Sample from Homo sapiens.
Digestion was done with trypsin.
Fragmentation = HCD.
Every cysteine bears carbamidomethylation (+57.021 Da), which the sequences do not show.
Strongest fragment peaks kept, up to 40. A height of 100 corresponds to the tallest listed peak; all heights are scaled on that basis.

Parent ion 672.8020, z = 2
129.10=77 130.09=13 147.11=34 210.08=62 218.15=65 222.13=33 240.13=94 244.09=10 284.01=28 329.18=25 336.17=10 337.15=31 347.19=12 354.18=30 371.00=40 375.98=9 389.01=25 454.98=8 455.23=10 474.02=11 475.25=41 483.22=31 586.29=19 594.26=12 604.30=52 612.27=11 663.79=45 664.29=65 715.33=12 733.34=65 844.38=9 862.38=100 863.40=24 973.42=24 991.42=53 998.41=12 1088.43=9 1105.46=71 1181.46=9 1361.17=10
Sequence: (-17.03)-QKNEEEEQEAK - 0.99
Modified residues: cyclisation to pyroglutamate on the N-terminus
Molecular formula: C54H85N15O25
Share of listed intensity explained: 83%
Bonds covered: 9 of 10
Protein match: Phosphatase and actin regulator 2 (PHACTR2, O75167)
Neutral mass: 1343.589 Da
Interpreted peaks:
| m/z | ion |
|---|---|
| 147.11 | y1+ |
| 218.15 | y2+ |
| 347.19 | y3+ |
| 475.25 | y4+ |
| 604.30 | y5+ |
| 733.34 | y6+ |
| 862.38 | y7+ |
| 991.42 | y8+ |
| 1105.46 | y9+ |
| 240.13 | b2+ |
| 354.18 | b3+ |
| 483.22 | b4+ |
| 612.27 | b5+ |
| 998.41 | b8+ |
| 129.10 | y1-H2O+ |
| 130.09 | y1-NH3+ |
| 329.18 | y3-H2O+ |
| 586.29 | y5-H2O+ |
| 715.33 | y6-H2O+ |
| 844.38 | y7-H2O+ |
| 973.42 | y8-H2O+ |
| 1088.43 | y9-NH3+ |
| 222.13 | b2-H2O+ |
| 336.17 | b3-H2O+ |
| 337.15 | b3-NH3+ |
| 594.26 | b5-H2O+ |
| 1181.46 | b10-NH3+ |
| 455.23 | a4+ |
| 663.79 | precursor-H2O++ |
| 664.29 | precursor-NH3++ |
| 244.09 | internal NE |